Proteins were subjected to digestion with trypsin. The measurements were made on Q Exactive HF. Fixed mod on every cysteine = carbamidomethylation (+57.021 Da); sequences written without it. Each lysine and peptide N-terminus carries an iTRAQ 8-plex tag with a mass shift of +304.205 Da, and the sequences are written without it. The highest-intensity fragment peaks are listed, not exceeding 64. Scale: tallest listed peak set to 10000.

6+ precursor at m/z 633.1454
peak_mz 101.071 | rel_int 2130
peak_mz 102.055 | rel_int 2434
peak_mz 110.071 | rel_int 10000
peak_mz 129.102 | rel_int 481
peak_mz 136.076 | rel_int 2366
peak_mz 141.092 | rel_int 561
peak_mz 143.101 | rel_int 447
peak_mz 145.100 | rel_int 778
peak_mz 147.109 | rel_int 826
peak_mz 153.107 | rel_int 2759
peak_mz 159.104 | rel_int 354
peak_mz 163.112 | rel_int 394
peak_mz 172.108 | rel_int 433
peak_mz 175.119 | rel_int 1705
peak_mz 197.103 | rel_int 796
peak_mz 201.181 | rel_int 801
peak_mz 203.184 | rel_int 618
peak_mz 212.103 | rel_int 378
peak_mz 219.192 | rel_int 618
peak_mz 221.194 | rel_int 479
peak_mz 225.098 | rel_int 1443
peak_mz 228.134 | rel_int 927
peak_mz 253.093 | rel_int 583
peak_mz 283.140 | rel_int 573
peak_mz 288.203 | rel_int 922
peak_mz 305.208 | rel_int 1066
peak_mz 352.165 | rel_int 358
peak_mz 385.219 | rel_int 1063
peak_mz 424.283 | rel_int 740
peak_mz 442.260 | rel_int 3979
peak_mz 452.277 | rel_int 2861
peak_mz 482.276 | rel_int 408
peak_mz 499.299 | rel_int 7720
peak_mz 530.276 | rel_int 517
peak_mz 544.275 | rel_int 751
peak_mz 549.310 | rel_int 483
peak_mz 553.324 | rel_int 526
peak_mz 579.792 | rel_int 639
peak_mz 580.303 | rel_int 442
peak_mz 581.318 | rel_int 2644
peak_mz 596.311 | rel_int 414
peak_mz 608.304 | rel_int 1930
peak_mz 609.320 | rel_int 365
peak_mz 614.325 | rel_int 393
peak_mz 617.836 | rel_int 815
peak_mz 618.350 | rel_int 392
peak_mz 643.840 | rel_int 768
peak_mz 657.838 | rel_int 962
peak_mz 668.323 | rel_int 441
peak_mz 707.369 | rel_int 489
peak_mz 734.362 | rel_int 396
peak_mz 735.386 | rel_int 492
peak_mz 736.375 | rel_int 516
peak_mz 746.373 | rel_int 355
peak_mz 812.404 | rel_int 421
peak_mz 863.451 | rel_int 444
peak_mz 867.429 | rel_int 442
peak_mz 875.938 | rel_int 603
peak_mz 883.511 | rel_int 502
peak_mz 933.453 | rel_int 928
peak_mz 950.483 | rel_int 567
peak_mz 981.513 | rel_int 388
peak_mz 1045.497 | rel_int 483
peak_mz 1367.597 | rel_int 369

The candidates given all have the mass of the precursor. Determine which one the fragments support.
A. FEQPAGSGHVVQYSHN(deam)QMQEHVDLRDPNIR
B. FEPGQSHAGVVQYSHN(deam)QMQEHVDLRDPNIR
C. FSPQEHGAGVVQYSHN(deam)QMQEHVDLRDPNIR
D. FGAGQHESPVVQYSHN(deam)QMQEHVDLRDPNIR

B
Match counts for b and y ions: 18 for A, 23 for B, 19 for C and 17 for D.

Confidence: probable, 85%
Other contenders: FEPGQSHAGVVQYSHNQMQEHVDLRDPNIR picked at isotope +1, unlikely, 5%
Peak annotations for the first candidate: 101.07 -> imm. Q, 102.06 -> imm. E, 110.07 -> imm. H, 136.08 -> imm. Y, 175.12 -> y1, 197.10 -> int. SH-CO, 212.10 -> int. PN, 225.10 -> int. SH, 228.13 -> int. VQ, 253.09 -> int. HN(deam), 283.14 -> int. PGQ, 288.20 -> y2, 385.22 -> y3-NH3, 424.28 -> a1, 442.26 -> y7++, 452.28 -> b1, 482.28 -> y4-NH3, 499.30 -> y4, 544.28 -> b7++, 549.31 -> y9++, 553.32 -> a2, 579.79 -> b8++, 581.32 -> b2, 596.31 -> y5-H2O, 608.30 -> b9++, 609.32 -> y10-NH3++, 614.33 -> y5, 617.84 -> y10++, 657.84 -> b10++, 668.32 -> y16+++, 707.37 -> b11++, 735.39 -> b4, 746.37 -> y12++, 863.45 -> b5, 867.43 -> y14-NH3++, 875.94 -> y14++, 883.51 -> y7, 933.45 -> y15++, 950.48 -> b6, 981.51 -> y8-NH3, 1045.50 -> y17++